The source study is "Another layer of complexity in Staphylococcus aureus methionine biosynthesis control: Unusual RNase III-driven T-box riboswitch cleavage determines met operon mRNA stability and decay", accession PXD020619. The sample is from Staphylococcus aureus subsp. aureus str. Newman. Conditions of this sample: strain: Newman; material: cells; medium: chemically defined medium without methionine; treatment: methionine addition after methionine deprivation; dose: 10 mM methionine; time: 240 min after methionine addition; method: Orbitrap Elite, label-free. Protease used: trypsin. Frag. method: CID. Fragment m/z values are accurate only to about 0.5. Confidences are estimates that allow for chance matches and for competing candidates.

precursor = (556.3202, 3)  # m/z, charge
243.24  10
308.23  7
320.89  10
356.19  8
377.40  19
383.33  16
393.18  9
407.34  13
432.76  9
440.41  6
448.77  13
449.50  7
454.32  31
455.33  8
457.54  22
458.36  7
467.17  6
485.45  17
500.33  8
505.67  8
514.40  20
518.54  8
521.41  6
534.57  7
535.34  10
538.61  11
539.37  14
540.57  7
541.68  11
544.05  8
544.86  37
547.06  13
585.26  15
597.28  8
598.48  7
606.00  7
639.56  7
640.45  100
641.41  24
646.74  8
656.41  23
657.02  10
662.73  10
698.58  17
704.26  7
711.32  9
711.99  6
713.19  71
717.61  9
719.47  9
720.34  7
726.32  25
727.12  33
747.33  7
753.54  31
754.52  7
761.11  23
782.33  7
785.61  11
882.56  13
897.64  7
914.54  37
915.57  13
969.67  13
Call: NKLTQLSEISVAHVK (high)
Molecular formula: C73H127N21O23 | Calculated mass: 1665.9414 Da | Precursor mass error: -1.6 ppm | Explained intensity: 56% | Bond coverage: 10 of 14 | Source protein: 5'-methylthioadenosine/S-adenosylhomocysteine nucleosidase (mtnN, A6QHE1) | Measured neutral mass: 1665.939 Da
Annotated peaks:
| m/z | ion |
|---|---|
| 640.45 | y6 |
| 713.19 | y13++ |
| 914.54 | b8 |
| 454.32 | y4 |
| 753.54 | y7 |
| 641.41 | y6 M+1 |
| 761.11 | b14++ |
| 656.41 | y12++ |
| 514.40 | b9++ |
| 377.40 | y7++ |
| 485.45 | y9++ |
| 698.58 | b6 |
| 383.33 | y3 |
| 915.57 | b8 M+1 |
| 882.56 | y8 |
| 448.77 | b8-H2O++ |
| 969.67 | y9 |
| 785.61 | b7 |
| 320.89 | y6++ |
| 243.24 | b2 |
| 455.33 | y4 M+1 |
| 754.52 | y7 M+1 |
| 606.00 | y11++ |
| 440.41 | b4-NH3 |